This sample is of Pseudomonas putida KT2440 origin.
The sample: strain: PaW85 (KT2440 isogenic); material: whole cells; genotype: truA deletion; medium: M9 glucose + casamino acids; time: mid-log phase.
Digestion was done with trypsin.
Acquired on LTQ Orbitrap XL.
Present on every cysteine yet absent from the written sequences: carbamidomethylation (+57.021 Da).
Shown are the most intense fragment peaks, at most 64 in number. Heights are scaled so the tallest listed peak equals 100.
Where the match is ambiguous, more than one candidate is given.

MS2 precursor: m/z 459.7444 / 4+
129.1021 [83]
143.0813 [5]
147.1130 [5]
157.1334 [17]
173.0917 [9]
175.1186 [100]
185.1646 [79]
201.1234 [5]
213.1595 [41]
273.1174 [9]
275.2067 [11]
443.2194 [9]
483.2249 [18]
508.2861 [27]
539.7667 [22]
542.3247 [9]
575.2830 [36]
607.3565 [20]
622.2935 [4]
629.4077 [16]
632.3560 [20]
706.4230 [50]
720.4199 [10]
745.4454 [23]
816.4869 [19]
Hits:
1. AALKEACEFALEVEKK (confidence 90%)
Chemical formula: C81H134N20O26S | Theoretical neutral mass: 1834.9499 Da | Precursor error: -0.8 ppm | Cleavages seen: 6 of 15 | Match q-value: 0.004 | Organism: Pseudomonas putida | Neutral mass: 1834.948 Da
Fragment ions:
129.1021 [83] y(1)-18
143.0813 [5] b(2)
147.1130 [5] y(1)
157.1334 [17] ?
173.0917 [9] ?
175.1186 [100] ?
185.1646 [79] ?
201.1234 [5] ?
213.1595 [41] ?
273.1174 [9] ?
275.2067 [11] y(2)
443.2194 [9] ?
483.2249 [18] ?
508.2861 [27] ?
539.7667 [22] ?
542.3247 [9] ?
575.2830 [36] ?
607.3565 [20] ?
622.2935 [4] ?
629.4077 [16] ?
632.3560 [20] y(5)
706.4230 [50] ?
720.4199 [10] ?
745.4454 [23] y(6)
816.4869 [19] y(7)